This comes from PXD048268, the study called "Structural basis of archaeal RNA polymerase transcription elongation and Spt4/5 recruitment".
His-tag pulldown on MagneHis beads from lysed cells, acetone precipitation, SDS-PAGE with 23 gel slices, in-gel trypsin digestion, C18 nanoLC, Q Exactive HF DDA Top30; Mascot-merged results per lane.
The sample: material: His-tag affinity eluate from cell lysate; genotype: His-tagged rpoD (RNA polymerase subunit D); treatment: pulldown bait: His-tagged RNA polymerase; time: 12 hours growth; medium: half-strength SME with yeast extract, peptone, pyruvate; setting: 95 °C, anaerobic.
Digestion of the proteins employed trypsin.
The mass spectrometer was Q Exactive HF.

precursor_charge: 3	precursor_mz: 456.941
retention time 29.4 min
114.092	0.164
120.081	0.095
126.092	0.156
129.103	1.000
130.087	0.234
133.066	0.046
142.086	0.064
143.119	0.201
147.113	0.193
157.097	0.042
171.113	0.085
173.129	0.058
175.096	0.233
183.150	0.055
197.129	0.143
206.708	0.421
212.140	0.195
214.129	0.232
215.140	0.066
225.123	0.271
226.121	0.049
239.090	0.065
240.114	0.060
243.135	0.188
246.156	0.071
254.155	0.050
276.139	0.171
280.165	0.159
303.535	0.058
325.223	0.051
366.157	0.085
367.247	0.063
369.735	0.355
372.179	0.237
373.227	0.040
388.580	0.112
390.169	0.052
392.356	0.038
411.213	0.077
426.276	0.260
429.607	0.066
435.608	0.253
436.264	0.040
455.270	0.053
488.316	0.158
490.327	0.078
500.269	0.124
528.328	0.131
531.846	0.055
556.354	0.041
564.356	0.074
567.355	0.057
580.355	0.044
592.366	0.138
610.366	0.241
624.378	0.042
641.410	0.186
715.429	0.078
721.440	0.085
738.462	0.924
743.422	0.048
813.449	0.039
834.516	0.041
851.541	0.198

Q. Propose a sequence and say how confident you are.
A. M[Oxidation]KIELPQPRLK
Confidence: 0.99

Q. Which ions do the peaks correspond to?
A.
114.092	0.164 unknown
120.081	0.095 unknown
126.092	0.156 unknown
129.103	1.000 y1-H2O
130.087	0.234 y1-NH3
133.066	0.046 unknown
142.086	0.064 unknown
143.119	0.201 unknown
147.113	0.193 y1
157.097	0.042 unknown
171.113	0.085 unknown
173.129	0.058 unknown
175.096	0.233 unknown
183.150	0.055 unknown
197.129	0.143 unknown
206.708	0.421 unknown
212.140	0.195 b2-CH4SO
214.129	0.232 unknown
215.140	0.066 unknown
225.123	0.271 unknown
226.121	0.049 unknown
239.090	0.065 unknown
240.114	0.060 unknown
243.135	0.188 unknown
246.156	0.071 unknown
254.155	0.050 unknown
276.139	0.171 b2
280.165	0.159 unknown
303.535	0.058 unknown
325.223	0.051 b3-CH4SO
366.157	0.085 unknown
367.247	0.063 int(PRL)
369.735	0.355 y6 2+
372.179	0.237 unknown
373.227	0.040 unknown
388.580	0.112 unknown
390.169	0.052 unknown
392.356	0.038 unknown
411.213	0.077 unknown
426.276	0.260 y7 2+
429.607	0.066 unknown
435.608	0.253 p-CH4SO 3+
436.264	0.040 unknown
455.270	0.053 unknown
488.316	0.158 unknown
490.327	0.078 unknown
500.269	0.124 unknown
528.328	0.131 unknown
531.846	0.055 unknown
556.354	0.041 unknown
564.356	0.074 unknown
567.355	0.057 b5-CH4SO
580.355	0.044 unknown
592.366	0.138 unknown
610.366	0.241 unknown
624.378	0.042 y5-NH3
641.410	0.186 y5
715.429	0.078 unknown
721.440	0.085 y6-NH3
738.462	0.924 y6
743.422	0.048 unknown
813.449	0.039 unknown
834.516	0.041 y7-NH3
851.541	0.198 y7

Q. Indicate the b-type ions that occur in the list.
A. b2.

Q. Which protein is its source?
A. Nitroreductase domain-containing protein (PF0750, Q8U2T0), residues 1 to 11.

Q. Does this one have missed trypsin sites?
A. Total missed: 2 (after K2 and R9).